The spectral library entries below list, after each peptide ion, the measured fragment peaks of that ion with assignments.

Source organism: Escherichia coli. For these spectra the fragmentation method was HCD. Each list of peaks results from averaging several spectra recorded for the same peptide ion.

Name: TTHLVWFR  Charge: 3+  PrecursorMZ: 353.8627
74.061	70	a1
84.045	45	?
84.082	20	?
86.098	100	immonium L/I
110.073	69	immonium H
120.082	56	immonium F
130.066	18	?
146.062	20	?
159.093	85	immonium W
175.121	74	y1
239.116	53	internal TH
251.152	17	internal HL
278.127	19	?
322.153	26	b3-H2O
322.190	73	y2
340.165	47	b3
352.200	26	y5-NH3²⁺
453.247	20	b4
508.270	93	y3
607.337	40	y4
720.423	54	y5
Assignment confidence: 0.99